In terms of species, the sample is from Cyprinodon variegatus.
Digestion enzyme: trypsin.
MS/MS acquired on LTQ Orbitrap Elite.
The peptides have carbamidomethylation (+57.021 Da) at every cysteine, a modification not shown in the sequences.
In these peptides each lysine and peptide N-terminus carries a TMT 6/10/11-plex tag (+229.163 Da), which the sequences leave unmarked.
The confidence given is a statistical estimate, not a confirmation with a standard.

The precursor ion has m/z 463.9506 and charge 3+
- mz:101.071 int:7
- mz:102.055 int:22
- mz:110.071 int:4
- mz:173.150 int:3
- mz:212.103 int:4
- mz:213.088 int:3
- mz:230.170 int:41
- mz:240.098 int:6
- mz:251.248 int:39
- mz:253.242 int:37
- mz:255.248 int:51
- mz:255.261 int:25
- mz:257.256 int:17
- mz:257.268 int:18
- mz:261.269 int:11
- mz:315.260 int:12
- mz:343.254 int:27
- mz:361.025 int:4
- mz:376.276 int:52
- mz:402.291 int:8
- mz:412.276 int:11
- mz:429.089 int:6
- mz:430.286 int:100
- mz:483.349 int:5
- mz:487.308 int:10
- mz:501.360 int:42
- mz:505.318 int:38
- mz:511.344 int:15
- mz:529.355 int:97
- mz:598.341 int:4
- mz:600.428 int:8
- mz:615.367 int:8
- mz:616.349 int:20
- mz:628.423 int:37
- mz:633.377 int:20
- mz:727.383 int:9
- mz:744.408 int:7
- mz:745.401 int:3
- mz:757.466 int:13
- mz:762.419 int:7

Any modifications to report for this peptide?
No reportable modification.

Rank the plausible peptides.
ISVVEQEK, secure

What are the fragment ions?
immonium Q at 101.071, immonium E at 102.055, whole tag at 230.170, a1+ at 315.260, b1+ at 343.254, y1+ at 376.276, a2+ at 402.291, b2-H2O+ at 412.276, b2+ at 430.286, y2-H2O+ at 487.308, a3+ at 501.360, y2+ at 505.318, b3-H2O+ at 511.344, b3+ at 529.355, a4+ at 600.428, y3-H2O+ at 615.367, y3-NH3+ at 616.349, b4+ at 628.423, y3+ at 633.377, y4-H2O+ at 744.408, b5+ at 757.466, y4+ at 762.419

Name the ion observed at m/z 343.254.
m/z 343.254: b1+, the first residue (I), charge 1+.